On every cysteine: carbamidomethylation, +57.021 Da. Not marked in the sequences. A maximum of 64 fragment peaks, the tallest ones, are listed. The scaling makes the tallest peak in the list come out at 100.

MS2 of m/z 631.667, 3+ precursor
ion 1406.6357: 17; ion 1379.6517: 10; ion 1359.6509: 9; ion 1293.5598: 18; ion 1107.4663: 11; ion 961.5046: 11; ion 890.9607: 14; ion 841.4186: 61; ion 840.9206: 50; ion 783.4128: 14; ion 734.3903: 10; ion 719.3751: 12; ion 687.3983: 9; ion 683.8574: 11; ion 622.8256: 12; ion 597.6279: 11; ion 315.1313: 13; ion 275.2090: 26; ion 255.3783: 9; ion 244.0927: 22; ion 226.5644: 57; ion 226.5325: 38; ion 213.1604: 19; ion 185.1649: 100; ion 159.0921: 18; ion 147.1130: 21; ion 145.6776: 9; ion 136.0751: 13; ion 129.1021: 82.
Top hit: LVDQAYQDRTEWIKK
Assignment confidence: 0.90
Lower-ranked matches: n/a
Modifications: none
Calculated monoisotopic mass: 1891.9792 Da
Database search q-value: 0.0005
Precursor neutral mass: 1891.979 Da
Assignments:
ion 1406.6357: 17 "unknown"; ion 1379.6517: 10 "unknown"; ion 1359.6509: 9 "unknown"; ion 1293.5598: 18 "unknown"; ion 1107.4663: 11 "unknown"; ion 961.5046: 11 "unknown"; ion 890.9607: 14 "unknown"; ion 841.4186: 61 "y(13)²⁺ M+1"; ion 840.9206: 50 "y(13)²⁺"; ion 783.4128: 14 "y(12)²⁺"; ion 734.3903: 10 "unknown"; ion 719.3751: 12 "y(11)²⁺"; ion 687.3983: 9 "unknown"; ion 683.8574: 11 "y(10)²⁺"; ion 622.8256: 12 "unknown"; ion 597.6279: 11 "unknown"; ion 315.1313: 13 "int(DQA)"; ion 275.2090: 26 "y(2)"; ion 255.3783: 9 "unknown"; ion 244.0927: 22 "int(DQ)"; ion 226.5644: 57 "unknown"; ion 226.5325: 38 "unknown"; ion 213.1604: 19 "b(2)"; ion 185.1649: 100 "a(2)"; ion 159.0921: 18 "imm W"; ion 147.1130: 21 "y(1)"; ion 145.6776: 9 "unknown"; ion 136.0751: 13 "imm Y"; ion 129.1021: 82 "y(1)-H2O".

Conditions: Taxon: Fomitopsis pinicola. Protein digestion was performed with trypsin. The instrument in this experiment was Orbitrap Exploris 480.